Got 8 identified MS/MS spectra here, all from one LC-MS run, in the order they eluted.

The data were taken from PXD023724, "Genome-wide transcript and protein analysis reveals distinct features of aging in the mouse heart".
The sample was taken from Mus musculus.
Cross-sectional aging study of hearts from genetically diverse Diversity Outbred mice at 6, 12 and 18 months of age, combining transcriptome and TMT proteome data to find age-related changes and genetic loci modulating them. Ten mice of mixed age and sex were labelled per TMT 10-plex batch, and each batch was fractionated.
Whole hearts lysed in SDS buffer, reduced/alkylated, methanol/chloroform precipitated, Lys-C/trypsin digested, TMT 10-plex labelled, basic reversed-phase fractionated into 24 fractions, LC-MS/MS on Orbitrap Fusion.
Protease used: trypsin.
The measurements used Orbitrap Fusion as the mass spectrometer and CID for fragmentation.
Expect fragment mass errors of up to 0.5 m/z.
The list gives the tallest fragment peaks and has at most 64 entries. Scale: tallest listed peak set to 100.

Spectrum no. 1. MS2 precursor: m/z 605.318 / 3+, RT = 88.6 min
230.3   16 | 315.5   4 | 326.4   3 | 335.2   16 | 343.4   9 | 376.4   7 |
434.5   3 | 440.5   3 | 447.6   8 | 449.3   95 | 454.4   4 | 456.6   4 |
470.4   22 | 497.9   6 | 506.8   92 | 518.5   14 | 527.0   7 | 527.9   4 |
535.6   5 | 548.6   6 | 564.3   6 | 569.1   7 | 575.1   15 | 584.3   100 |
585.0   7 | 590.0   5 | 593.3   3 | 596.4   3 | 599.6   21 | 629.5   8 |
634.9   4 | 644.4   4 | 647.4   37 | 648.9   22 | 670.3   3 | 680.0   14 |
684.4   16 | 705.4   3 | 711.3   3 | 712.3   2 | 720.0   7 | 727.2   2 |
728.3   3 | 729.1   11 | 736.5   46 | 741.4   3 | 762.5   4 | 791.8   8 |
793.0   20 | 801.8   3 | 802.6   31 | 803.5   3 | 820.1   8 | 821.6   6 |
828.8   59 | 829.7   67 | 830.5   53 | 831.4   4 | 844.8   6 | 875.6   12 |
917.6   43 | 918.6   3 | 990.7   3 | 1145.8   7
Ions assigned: y(1) (376.4), y(2) (447.6), y(3) (518.5), y(4) (647.4), y(5) (762.5), y(6) (875.6), y(7)++ (506.8), y(9)++ (644.4), y(10)++ (680.0), y(11)++ (736.5), b(1) (343.4), b(2) (456.6), b(5) (802.6), b(6)++ (470.4), b(7)++ (527.0), b(8)++ (584.3), b(9)++ (648.9), b(10)++ (684.4), b(11)++ (720.0), y(4)-H2O (629.5), p-H2O+++ (599.6), b(5) M+1 (803.5)
Candidates:
1. (tmt)-ILAC(cam)DDLDEAAK(tmt) with a sodium ion in place of a proton (+21.982 Da) (unlocalised): 0.90

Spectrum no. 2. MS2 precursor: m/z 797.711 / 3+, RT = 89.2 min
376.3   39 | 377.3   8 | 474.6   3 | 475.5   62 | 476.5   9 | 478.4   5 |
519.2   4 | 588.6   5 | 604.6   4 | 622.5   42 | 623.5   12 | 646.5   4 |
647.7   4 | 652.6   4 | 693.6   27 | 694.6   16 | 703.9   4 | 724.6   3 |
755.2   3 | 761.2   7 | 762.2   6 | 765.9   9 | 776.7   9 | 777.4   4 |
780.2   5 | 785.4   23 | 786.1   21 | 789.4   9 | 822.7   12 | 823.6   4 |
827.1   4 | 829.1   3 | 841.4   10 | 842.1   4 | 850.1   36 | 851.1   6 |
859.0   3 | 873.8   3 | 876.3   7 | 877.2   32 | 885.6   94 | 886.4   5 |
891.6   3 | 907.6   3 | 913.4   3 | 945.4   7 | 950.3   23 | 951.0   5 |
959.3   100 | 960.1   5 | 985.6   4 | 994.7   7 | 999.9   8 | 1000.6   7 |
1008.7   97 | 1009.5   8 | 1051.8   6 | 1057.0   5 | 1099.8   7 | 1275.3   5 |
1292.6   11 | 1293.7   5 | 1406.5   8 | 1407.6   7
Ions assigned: y(1) (376.3), y(2) (475.5), y(3) (622.5), y(4) (693.6), y(5) (822.7), y(6) (985.6), y(7) (1099.8), y(13)++ (873.8), b(6) (646.5), b(12) (1292.6), b(13)++ (703.9), b(14)++ (785.4), b(15)++ (850.1), b(16)++ (885.6), b(17)++ (959.3), b(18)++ (1008.7), b(14)-H2O++ (776.7), y(1) M+1 (377.3), y(2) M+1 (476.5), y(3) M+1 (623.5), y(4) M+1 (694.6), y(5) M+1 (823.6), b(12) M+1 (1293.7)
Candidates:
1. LM(ox)AGQEDSNGC(cam)INYEAFVK(tmt): 0.99
Elemental formula: C99[13C]4H160N25[15N]O35S2 | Calculated monoisotopic mass: 2390.1085 Da | Explained intensity: 69%

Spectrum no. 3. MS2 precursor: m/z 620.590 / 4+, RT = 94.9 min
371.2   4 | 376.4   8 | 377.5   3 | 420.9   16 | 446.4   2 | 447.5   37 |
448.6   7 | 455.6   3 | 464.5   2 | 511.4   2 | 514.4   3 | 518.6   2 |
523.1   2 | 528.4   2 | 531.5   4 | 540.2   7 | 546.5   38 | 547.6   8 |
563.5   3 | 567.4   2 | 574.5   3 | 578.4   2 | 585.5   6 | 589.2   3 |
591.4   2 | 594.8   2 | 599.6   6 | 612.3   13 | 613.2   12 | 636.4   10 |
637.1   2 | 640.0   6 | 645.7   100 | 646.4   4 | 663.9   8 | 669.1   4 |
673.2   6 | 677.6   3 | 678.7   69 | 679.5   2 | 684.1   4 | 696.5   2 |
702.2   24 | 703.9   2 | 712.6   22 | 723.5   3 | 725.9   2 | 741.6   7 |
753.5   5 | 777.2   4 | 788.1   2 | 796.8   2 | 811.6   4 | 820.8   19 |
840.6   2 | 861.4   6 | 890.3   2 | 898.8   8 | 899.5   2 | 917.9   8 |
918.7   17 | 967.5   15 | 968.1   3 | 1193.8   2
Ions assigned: y(1) (376.4), y(2) (447.5), y(3) (546.5), y(4) (645.7), y(11)++ (712.6), y(13)++ (820.8), y(15)++ (898.8), b(3) (514.4), b(4) (585.5), b(7) (840.6), b(7)++ (420.9), b(16)++ (917.9), b(17)++ (967.5), y(1) M+1 (377.5), y(2) M+1 (448.6), y(3) M+1 (547.6)
Candidates:
1. (tmt)-AVNAVGVSEPSEISENVVAK(tmt) with a sodium ion in place of a proton (+21.982 Da); the site is not settled: 0.90

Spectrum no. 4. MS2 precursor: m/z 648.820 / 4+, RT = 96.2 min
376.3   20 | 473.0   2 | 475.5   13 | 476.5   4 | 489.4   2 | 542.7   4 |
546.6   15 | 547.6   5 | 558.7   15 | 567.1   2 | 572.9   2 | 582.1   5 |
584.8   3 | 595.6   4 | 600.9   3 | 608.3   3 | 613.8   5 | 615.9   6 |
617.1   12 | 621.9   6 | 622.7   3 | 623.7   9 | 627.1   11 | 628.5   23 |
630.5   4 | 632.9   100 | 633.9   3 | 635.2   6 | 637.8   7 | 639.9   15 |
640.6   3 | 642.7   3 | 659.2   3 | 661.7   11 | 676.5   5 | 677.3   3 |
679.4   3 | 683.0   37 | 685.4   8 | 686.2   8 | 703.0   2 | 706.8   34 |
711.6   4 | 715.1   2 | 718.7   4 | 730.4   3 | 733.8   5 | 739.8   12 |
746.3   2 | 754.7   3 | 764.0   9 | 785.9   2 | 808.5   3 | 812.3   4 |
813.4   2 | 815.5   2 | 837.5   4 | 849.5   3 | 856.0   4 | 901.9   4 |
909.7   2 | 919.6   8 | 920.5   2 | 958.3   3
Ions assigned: y(1) (376.3), y(2) (475.5), y(3) (546.6), y(4) (661.7), y(13)++ (764.0), y(14)++ (837.5), b(4) (676.5), b(6) (919.6), b(6) M+1 (920.5)
Candidates:
1. (tmt)-VM(ox)AENEFGVGVPTETSDAVK(tmt), carrying a calcium ion in place of two protons (+37.947 Da) at an undetermined site: 0.90

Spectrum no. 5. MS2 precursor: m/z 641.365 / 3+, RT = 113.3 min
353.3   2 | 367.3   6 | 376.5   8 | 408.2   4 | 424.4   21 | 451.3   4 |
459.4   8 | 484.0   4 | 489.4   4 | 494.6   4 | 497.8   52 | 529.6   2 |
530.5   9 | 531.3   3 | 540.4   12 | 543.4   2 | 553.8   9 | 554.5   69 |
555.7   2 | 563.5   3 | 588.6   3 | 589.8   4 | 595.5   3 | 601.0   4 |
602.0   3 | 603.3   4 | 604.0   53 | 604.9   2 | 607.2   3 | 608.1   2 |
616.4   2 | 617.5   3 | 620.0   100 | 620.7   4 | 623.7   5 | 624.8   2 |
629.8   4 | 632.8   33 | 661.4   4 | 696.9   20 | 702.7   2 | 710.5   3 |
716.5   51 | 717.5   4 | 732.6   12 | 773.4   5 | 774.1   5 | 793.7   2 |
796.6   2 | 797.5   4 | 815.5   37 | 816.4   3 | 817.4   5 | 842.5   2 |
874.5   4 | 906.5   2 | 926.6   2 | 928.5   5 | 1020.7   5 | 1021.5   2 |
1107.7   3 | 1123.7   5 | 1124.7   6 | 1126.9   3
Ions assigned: y(4) (459.4), y(5) (530.5), y(7) (716.5), y(8) (815.5), y(9) (928.5), b(1) (367.3), b(6)++ (424.4), b(7)++ (497.8), b(8) (1107.7), b(8)++ (554.5), b(9)++ (604.0), b(10)++ (661.4), b(11)++ (696.9), b(12)++ (732.6), y(5) M+1 (531.3), y(7) M+1 (717.5), y(8) M+1 (816.4)
Candidates:
1. (tmt)-HLGPVNFLVN(deam)AAGINR: 0.98
Elemental formula: C84[13C]4H141N24[15N]O23 | Calculated monoisotopic mass: 1921.0737 Da | Explained intensity: 54%

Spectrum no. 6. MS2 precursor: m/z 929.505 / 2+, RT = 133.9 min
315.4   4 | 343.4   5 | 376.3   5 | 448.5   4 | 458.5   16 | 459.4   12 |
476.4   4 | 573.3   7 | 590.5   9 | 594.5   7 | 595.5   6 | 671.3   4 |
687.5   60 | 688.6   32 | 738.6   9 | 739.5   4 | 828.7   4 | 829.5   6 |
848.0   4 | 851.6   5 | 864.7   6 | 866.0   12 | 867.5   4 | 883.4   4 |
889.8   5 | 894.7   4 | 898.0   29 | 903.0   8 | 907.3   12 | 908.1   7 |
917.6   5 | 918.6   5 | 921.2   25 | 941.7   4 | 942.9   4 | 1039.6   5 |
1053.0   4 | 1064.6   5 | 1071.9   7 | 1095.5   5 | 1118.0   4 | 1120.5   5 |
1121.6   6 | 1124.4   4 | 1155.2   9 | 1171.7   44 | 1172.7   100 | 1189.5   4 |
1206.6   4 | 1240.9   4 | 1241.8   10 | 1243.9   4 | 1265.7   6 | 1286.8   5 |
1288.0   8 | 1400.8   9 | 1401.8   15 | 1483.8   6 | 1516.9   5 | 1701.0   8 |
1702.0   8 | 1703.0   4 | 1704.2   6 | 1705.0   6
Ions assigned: y(1) (376.3), y(3) (594.5), y(5) (828.7), y(6) (941.7), y(8) (1171.7), y(9) (1286.8), y(10) (1400.8), b(1) (343.4), b(2) (458.5), b(4) (687.5), b(6) (917.6), a(1) (315.4), b(4) M+1 (688.6)
Candidates:
1. (tmt)-LDNN(deam)TELSFFAK(tmt): 0.90
2. (tmt)-LDN(deam)NTELSFFAK(tmt): 0.10
Positional isomers that this scan does not fully resolve.
Elemental formula: C79[13C]8H134N16[15N]2O26 | Calculated monoisotopic mass: 1856.9926 Da | Explained intensity: 31%

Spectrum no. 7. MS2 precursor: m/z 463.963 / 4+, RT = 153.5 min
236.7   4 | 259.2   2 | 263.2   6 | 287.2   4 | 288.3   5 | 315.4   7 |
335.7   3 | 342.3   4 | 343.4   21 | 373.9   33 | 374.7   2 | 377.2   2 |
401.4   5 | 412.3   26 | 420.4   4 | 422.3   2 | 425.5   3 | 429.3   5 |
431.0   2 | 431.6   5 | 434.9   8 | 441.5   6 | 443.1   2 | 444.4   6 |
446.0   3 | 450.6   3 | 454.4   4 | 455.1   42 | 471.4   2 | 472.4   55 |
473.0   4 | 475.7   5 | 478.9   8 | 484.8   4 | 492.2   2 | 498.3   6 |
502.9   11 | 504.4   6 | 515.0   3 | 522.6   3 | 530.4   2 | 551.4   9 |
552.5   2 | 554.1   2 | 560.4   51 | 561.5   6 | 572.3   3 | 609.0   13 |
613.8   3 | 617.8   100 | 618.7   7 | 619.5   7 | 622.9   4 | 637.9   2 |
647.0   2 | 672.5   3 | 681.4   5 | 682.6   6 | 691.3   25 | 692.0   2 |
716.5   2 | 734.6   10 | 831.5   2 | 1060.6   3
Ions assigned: y(2) (288.3), y(3) (401.4), y(6)++ (429.3), y(7)++ (502.9), y(8)++ (560.4), y(9)++ (617.8), y(10)++ (691.3), b(1) (343.4), b(2) (472.4), b(3) (619.5), b(4) (734.6), b(8)++ (647.0), y(5)-H2O (672.5), y(8)-H2O++ (551.4), y(9)-H2O++ (609.0), b(2)-H2O (454.4), b(4)-H2O (716.5), a(1) (315.4), a(2) (444.4)
Candidates:
1. (tmt)-IEFDDFEEC(cam)LLR + a calcium ion in place of two protons (+37.947 Da) (site open): 0.90

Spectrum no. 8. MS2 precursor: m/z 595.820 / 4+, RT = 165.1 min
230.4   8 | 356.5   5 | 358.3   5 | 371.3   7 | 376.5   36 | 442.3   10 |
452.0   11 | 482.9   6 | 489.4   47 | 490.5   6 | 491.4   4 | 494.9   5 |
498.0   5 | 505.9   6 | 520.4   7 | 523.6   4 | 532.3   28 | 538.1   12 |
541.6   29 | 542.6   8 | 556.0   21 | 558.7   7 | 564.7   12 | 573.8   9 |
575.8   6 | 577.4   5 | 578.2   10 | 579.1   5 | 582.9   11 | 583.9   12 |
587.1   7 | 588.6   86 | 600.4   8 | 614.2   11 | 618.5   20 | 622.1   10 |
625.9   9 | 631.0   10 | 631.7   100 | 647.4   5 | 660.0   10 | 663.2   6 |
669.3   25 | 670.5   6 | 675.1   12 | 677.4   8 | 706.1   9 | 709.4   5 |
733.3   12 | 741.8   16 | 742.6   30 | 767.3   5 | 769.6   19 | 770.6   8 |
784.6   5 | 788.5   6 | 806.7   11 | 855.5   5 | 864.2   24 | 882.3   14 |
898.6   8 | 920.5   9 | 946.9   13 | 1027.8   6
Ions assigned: y(1) (376.5), y(2) (489.4), y(3) (618.5), y(10)++ (677.4), y(11)++ (741.8), y(12)++ (806.7), y(13)++ (864.2), y(14)++ (920.5), b(2) (442.3), b(3) (541.6), b(5) (769.6), b(6) (898.6), b(7) (1027.8), b(14)++ (882.3), b(15)++ (946.9), y(3)-H2O (600.4), y(2) M+1 (490.5), b(3) M+1 (542.6), b(5) M+1 (770.6)
Candidates:
1. (tmt)-LVVLDEELEGVSPDELK(tmt) with a calcium ion in place of two protons (+37.947 Da); the site is not settled: 0.90